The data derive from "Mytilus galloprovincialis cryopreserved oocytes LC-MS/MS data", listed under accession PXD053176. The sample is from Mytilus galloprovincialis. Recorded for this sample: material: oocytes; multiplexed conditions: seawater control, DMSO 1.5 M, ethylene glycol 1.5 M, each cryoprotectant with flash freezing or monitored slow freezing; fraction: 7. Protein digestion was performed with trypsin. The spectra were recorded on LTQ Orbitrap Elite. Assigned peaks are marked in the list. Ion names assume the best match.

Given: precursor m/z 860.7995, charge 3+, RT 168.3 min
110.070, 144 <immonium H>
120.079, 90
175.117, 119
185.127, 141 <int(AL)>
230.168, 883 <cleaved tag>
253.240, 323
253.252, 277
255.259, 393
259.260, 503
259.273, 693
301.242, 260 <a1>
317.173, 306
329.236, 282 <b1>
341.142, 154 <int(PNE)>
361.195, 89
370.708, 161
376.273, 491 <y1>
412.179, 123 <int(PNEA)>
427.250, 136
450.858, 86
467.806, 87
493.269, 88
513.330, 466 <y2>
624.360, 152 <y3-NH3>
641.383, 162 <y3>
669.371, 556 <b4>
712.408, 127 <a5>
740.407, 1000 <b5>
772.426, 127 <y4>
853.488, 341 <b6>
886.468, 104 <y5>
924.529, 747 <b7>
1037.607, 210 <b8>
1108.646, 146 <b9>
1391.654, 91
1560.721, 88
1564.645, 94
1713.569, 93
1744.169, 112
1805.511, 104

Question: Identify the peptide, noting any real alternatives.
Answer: [TMT6plex]-VPNEALALAVATEWNMQHK[TMT6plex]
Probability correct: 0.99